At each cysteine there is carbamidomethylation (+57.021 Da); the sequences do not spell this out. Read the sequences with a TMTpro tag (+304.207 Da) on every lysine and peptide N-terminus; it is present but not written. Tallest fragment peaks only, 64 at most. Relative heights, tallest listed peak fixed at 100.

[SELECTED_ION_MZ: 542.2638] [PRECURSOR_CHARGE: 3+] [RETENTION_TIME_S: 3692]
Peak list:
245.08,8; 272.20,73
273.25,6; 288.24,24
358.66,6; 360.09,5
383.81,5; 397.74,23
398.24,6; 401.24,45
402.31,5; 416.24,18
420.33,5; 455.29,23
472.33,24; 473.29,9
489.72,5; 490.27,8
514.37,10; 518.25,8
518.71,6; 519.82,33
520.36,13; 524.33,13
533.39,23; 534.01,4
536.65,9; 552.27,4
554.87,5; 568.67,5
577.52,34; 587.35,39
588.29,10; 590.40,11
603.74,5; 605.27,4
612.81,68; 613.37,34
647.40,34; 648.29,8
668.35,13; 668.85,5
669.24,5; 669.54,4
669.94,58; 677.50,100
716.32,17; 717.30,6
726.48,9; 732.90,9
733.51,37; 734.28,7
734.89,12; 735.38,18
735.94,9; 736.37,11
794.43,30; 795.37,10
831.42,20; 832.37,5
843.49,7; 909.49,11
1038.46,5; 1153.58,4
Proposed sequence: DLGGFDEDAEPR
Est. probability: 0.99
Also possible: none
Precursor mass error: -0.3 ppm | Share of listed intensity explained: 67% | Backbone bonds with an ion: 10 of 11 | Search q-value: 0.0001 | Source protein: 45 kDa calcium-binding protein (SDF4, Q9BRK5) | Taxon: Homo sapiens | Measured neutral mass: 1623.770 Da | Stretches of unproven order: P11-R12
Peak identities:
- 677.50: b10++
- 272.20: y2
- 612.81: b9++
- 401.24: y3
- 587.35: y5
- 647.40: b4
- 577.52: b8++
- 519.82: b7++
- 794.43: b5
- 472.33: y4
- 455.29: b6++ or y4-NH3
- 533.39: b2
- 397.74: b5++
- 831.42: y7
- 416.24: y7++
- 716.32: y6
- 668.35: b10-H2O++
- 590.40: b3
- 909.49: b6
- 795.37: b5 iso1
- 588.29: y5 iso1
- 473.29: y4 iso1
- 536.65: p-H2O+++
- 648.29: b4 iso1
- 518.25: y9++
- 358.66: y6++
- 717.30: y6 iso1
- 832.37: y7 iso1
- 420.33: b1
- 489.72: y8++
- 1038.46: b7
- 402.31: y3 iso1
- 1153.58: b8

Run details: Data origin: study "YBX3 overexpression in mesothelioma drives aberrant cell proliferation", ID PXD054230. In terms of species, the sample is from Homo sapiens. Sample conditions: material: cultured cells; mixed conditions: mesothelioma patient-derived cell lines 7T, 8T, 13T and healthy primary control cells. Digestion: trypsin. Measured on Orbitrap Fusion Lumos (CID). Low-resolution MS/MS; allow 0.5 m/z on fragment masses.